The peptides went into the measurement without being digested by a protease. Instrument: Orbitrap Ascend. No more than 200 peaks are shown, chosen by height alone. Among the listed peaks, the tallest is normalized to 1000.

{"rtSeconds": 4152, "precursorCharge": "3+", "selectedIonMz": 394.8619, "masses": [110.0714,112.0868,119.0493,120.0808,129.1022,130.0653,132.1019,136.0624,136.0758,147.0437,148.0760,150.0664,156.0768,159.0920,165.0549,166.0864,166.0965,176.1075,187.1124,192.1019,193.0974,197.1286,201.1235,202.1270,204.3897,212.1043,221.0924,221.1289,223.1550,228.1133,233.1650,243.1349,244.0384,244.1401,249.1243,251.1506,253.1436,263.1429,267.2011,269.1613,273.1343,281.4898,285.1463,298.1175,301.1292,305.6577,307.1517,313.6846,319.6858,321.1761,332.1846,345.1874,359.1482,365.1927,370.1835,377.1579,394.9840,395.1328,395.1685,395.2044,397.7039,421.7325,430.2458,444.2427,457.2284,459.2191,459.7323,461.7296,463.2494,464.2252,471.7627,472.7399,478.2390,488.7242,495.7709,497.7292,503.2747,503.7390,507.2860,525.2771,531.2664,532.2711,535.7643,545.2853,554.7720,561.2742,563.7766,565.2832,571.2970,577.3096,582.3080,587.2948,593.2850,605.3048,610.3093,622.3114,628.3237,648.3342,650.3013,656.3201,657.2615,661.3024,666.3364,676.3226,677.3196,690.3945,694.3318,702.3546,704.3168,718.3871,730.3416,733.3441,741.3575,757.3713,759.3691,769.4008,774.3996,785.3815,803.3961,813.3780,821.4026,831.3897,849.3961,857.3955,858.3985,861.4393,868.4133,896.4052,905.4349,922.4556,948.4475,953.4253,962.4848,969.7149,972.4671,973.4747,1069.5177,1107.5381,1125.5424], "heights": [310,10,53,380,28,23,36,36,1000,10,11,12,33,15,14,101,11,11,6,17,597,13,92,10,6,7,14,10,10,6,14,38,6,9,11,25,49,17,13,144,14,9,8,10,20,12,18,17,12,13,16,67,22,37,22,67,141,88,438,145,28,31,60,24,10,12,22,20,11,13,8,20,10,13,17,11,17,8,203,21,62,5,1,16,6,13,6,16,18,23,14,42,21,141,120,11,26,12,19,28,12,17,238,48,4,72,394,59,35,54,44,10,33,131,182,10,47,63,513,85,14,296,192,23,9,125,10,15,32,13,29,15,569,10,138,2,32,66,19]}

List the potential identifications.
- GYTSRWYHL, 0.99

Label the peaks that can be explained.
* 110.0714 = immonium H
* 112.0868 = immonium R-NH3
* 132.1019 = y1
* 136.0758 = immonium Y
* 159.0920 = immonium W
* 193.0974 = a2
* 221.0924 = b2
* 251.1506 = y2-H2O
* 269.1613 = y2
* 345.1874 = internal-TSR
* 472.7399 = y7-H2O^2+
* 531.2664 = internal-TSRW
* 532.2711 = internal-TSRW isotope
* 593.2850 = internal-SRWY
* 733.3441 = b6-H2O
* 757.3713 = y5-NH3
* 774.3996 = y5
* 861.4393 = y6
* 896.4052 = b7-H2O
* 962.4848 = y7
* 1107.5381 = y8-H2O
* 1125.5424 = y8

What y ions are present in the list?
y1, y2, y5, y6, y7 and y8.